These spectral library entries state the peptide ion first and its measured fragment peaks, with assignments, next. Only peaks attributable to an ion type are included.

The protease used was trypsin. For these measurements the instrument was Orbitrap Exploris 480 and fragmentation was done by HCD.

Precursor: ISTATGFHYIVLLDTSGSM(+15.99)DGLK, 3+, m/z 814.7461
<pre>
120.08	23 = immonium F
129.10	24 = y1-H2O
130.09	14 = y1-NH3
136.08	31 = immonium Y
147.11	32 = y1
161.09	7 = int. ST-CO
171.08	14 = int. ST-H2O
173.13	38 = a2
183.11	11 = b2-H2O
185.16	10 = int. IV-CO
189.09	13 = int. ST
199.18	23 = int. LL-CO
201.12	42 = b2
213.16	13 = int. IV
217.08	13 = int. DT
227.18	14 = int. LL
229.12	12 = int. LD
260.20	13 = y2
284.16	21 = b3-H2O
317.22	32 = y3
342.20	13 = int. LLD
432.25	13 = y4
489.74	8 = b9 2+
505.22	8 = int. GFHY
515.28	7 = y5-CH4SO
546.28	9 = b10 2+
579.28	10 = y5
586.81	6 = b11-H2O 2+
595.81	10 = b11 2+
602.31	9 = y6-CH4SO
659.34	32 = y7-CH4SO
666.31	17 = y6
723.33	61 = y7
746.37	35 = y8-CH4SO
805.90	13 = y15-NH3 2+
810.37	59 = y8
847.41	32 = y9-CH4SO
911.41	49 = y9
950.47	11 = a9
962.44	53 = y10-CH4SO
978.47	53 = b9
1008.43	18 = y10-H2O
1026.44	83 = y10
1075.53	27 = y11-CH4SO
1091.55	55 = b10
1139.52	35 = y11
1162.62	7 = a11
1172.61	9 = b11-H2O
1188.61	11 = y12-CH4SO
1190.62	100 = b11
1252.61	17 = y12
1287.67	9 = y13-CH4SO
1303.70	49 = b12
1351.67	12 = y13
1400.76	7 = y14-CH4SO
1531.81	7 = b14
</pre>
Confidence: 99%

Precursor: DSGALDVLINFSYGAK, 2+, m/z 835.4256
<pre>
120.08	51 = immonium F
129.10	26 = y1-H2O
130.09	8 = y1-NH3
136.08	100 = immonium Y
147.11	27 = y1
175.07	7 = a2
185.06	23 = b2-H2O
201.12	9 = y2-NH3
203.07	11 = b2
216.10	20 = int. SGA
242.08	70 = b3-H2O
242.15	7 = int. GAL
260.09	59 = b3
275.17	18 = y3
300.15	10 = int. ALD
303.13	16 = a4
313.12	17 = b4-H2O
328.19	16 = int. LDV
331.12	70 = b4
357.18	14 = int. GALD
426.20	7 = b5-H2O
438.23	29 = y4
441.27	8 = int. LDVL
444.21	22 = b5
525.27	27 = y5
541.22	15 = b6-H2O
559.23	23 = b6
658.30	14 = b7
672.33	22 = y6
786.38	40 = y7
899.46	57 = y8
1012.54	66 = y9
1111.61	24 = y10
1226.63	40 = y11
1339.73	15 = y12
1340.74	19 = y12 isotope
</pre>
Confidence: 99%

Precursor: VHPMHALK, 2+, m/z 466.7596
<pre>
129.10	8 = y1-H2O
130.09	5 = y1-NH3
147.11	10 = y1
209.10	5 = int. HA
209.14	29 = a2
235.12	2 = int. HP
237.13	86 = b2
260.20	4 = y2
269.11	2 = int. MH
301.65	4 = b5 2+
322.19	3 = int. HAL
331.23	4 = y3
337.17	4 = b6 2+
340.15	1 = int. MHA
348.70	2 = y6 2+
366.16	10 = int. HPM
417.23	12 = y7 2+
437.20	25 = int. PMHA
450.28	2 = y4-H2O
453.23	1 = int. MHAL
550.28	21 = int. PMHAL
599.33	4 = y5
602.29	2 = b5
673.32	3 = b6
696.39	100 = y6
786.41	1 = b7
</pre>
Confidence: 98%

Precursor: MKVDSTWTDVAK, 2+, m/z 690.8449
<pre>
129.10	43 = y1-H2O
130.09	31 = y1-NH3
143.12	100 = int. VA-CO
147.11	55 = y1
159.09	12 = immonium W
171.11	3 = int. VA
200.14	9 = y2-H2O
201.12	7 = y2-NH3
217.08	7 = int. TD
218.15	52 = y2
317.22	27 = y3
424.70	4 = b7 2+
432.24	8 = y4
475.22	3 = b8 2+
523.73	7 = b9-H2O 2+
532.74	16 = b9 2+
533.29	9 = y5
625.32	23 = y11 2+
644.31	4 = b6-H2O
662.31	11 = b6
681.84	6 = prec-H2O 2+
682.33	3 = prec-NH3 2+
820.40	6 = a7
830.39	4 = b7-H2O
848.40	15 = b7
931.44	5 = b8-H2O
949.45	5 = b8
1046.46	7 = b9-H2O
1064.47	99 = b9
1135.55	5 = a10
1163.53	26 = b10
1234.57	19 = b11
1249.64	5 = y11
</pre>
Confidence: 95%

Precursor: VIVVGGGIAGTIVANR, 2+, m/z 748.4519
<pre>
158.09	2 = y1-NH3
171.15	13 = int. VV-CO
175.12	16 = y1
185.16	40 = a2
199.14	6 = int. VV
213.16	77 = b2
214.12	2 = int. VGG
215.14	2 = int. TI
228.13	4 = int. GGI
256.16	5 = int. VVG
271.14	4 = int. VGGG
272.14	2 = y2-NH3
285.16	3 = int. VAN
289.16	2 = y2
312.23	41 = b3
313.19	1 = int. VVGG
360.20	6 = y3
369.25	4 = int. IVVG
383.30	2 = a4
411.30	3 = b4
459.27	5 = y4
572.36	4 = y5
582.36	6 = b7
592.84	2 = y13 2+
673.40	4 = y6
730.42	29 = y7
783.45	1 = y8-H2O
801.46	46 = y8
914.55	8 = y9
971.57	13 = y10
1028.58	28 = y11
1067.59	2 = y12-H2O
1068.58	3 = y12-NH3
1085.61	100 = y12
1184.67	46 = y13
1283.74	19 = y14
</pre>
Confidence: 99%